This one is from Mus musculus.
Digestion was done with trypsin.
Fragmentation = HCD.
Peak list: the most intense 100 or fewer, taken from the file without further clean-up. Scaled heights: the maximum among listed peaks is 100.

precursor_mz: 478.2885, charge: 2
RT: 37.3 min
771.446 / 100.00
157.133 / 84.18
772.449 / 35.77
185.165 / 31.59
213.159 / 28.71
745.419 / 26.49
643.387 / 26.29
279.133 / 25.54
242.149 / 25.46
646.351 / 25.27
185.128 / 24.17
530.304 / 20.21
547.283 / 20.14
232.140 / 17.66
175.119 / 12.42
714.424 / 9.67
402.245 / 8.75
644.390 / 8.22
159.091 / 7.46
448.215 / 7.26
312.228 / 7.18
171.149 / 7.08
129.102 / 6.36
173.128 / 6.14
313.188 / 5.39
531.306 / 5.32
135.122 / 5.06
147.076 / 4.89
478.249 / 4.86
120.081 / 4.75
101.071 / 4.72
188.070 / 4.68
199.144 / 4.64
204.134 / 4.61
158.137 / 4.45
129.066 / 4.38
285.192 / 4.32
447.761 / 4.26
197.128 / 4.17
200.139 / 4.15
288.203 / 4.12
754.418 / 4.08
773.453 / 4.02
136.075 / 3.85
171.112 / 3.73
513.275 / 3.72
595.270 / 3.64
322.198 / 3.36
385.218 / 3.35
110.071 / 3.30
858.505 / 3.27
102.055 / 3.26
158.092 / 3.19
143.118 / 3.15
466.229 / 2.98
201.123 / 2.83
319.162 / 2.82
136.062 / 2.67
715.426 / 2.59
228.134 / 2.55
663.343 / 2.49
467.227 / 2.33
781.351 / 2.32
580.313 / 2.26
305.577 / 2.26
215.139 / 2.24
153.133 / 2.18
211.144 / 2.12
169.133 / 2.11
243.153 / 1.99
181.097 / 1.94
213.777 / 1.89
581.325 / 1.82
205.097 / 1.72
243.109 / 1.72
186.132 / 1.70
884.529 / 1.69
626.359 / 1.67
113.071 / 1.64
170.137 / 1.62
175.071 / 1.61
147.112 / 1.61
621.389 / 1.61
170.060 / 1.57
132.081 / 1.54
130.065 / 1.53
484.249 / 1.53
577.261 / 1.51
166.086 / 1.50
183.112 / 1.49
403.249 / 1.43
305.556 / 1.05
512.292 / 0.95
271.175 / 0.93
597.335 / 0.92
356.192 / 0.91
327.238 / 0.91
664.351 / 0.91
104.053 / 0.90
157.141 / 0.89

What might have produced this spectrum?
ALGALQNIR (confidence 99%)

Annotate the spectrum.
immonium Q 101.071
internal-GA 129.066
internal-LG-CO 143.118
a2 157.133
y1-NH3 158.092
a2 isotope 158.137
internal-LG 171.112
y1 175.119
b2 185.128
b2 isotope 186.132
internal-NI-CO 200.139
internal-NI 228.134
b3 242.149
internal-QN 243.109
b3 isotope 243.153
y2-NH3 271.175
a4 285.192
y2 288.203
b4 313.188
y5++ 322.198
internal-LQN 356.192
y3-NH3 385.218
y3 402.245
y3 isotope 403.249
y4-H2O 512.292
y4-NH3 513.275
y4 530.304
y4 isotope 531.306
y5-NH3 626.359
y5 643.387
y5 isotope 644.390
y6 714.424
y6 isotope 715.426
y7-NH3 754.418
y7 771.446
y7 isotope 772.449
y7 2nd isotope 773.453
y8 884.529

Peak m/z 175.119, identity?
m/z 175.119, ion y1, the last residue (R), charge 1+.

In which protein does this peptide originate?
Collagen alpha-1(XII) chain (Col12a1, Q60847), residues 2389 to 2397.